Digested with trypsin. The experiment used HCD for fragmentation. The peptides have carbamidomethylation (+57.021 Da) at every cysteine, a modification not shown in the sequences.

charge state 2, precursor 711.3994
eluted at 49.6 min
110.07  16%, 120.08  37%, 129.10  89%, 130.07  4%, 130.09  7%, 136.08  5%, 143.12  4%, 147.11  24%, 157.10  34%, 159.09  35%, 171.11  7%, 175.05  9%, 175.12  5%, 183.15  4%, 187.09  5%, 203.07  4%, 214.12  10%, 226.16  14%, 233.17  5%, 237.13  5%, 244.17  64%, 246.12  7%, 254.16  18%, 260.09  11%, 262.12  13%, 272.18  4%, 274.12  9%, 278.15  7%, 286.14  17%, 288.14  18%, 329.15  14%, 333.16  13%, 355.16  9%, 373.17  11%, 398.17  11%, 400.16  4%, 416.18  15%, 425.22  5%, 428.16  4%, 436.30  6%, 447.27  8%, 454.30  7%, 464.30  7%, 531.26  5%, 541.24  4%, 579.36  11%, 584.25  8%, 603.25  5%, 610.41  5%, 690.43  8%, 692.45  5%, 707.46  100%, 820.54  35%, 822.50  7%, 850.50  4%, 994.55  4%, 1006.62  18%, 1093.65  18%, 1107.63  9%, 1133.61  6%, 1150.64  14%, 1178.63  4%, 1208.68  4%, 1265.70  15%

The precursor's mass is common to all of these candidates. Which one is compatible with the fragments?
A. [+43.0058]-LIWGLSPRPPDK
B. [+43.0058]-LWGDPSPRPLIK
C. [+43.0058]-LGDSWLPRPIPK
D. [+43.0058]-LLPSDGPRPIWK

(C)

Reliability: firm, 99%
Peak labels: 707.46 is y6, 129.10 is a1, 244.17 is y2, 159.09 is W immonium, 820.54 is y7, 157.10 is b1, 147.11 is y1, 1093.65 is y9, 1006.62 is y8, 254.16 is internal PR, 1265.70 is y11, 416.18 is b4, 226.16 is y2-H2O, 1150.64 is a10, 329.15 is b3, 260.09 is internal GDS, 398.17 is b4-H2O, 214.12 is b2, 274.12 is internal SW, 690.43 is y6-NH3, 584.25 is b5-H2O, 130.09 is y1-NH3, 246.12 is internal SW-CO, 454.30 is y4, 464.30 is internal LPRP, 610.41 is y5, 203.07 is internal DS, 1208.68 is y10, 1178.63 is b10